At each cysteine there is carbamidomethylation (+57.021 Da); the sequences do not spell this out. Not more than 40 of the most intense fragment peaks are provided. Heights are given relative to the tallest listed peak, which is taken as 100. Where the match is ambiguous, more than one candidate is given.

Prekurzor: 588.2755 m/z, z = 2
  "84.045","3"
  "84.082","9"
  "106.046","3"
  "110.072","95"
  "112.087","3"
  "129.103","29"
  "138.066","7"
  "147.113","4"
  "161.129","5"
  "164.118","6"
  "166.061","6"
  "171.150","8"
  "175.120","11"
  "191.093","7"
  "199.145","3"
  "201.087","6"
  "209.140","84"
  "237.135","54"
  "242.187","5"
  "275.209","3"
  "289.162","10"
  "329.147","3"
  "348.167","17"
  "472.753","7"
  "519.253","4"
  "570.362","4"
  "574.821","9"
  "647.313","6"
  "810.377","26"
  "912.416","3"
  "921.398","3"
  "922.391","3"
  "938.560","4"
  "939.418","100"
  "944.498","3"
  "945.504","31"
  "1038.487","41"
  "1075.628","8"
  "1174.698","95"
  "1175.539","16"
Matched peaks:
- 175.12: y_1+ +R
- 289.16: y_2+ +N
- 519.25: y_4+ +TE
- 647.31: y_5+ +Q
- 810.38: y_6+ +Y
- 939.42: y_7+ +E
- 1038.49: y_8+ +V
- 237.14: b_2+ +HV
- 922.39: y_7-NH3+
- 348.17: b_3-H2O+
- 209.14: a_2+
- 1175.54: precursor+
- 84.05: immonium E-H2O
- 110.07: immonium H
- 112.09: immonium R-NH3
Hits:
1. HVEYQTENR, probability 0.99
Elemental formula: C49H74N16O18; Error: -0.2 ppm; Bonds covered: 7 of 8; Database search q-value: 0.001; Species: Streptomyces rimosus; Cleavage: one end was not made by the enzyme; Residues whose order the peaks leave open: T6-E7

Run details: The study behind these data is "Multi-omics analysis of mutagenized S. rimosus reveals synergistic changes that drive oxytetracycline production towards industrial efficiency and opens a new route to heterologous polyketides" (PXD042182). Organism: Streptomyces rimosus subsp. rimosus. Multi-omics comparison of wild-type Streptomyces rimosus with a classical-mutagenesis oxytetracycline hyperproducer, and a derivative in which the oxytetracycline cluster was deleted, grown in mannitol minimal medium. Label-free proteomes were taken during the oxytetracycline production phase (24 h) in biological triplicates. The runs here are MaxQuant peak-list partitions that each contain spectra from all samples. Recorded for this sample: material: cells. Protease for the digest: trypsin. The instrument used was Q Exactive HF. The software merged each recognised isotope cluster into one peak at charge 1.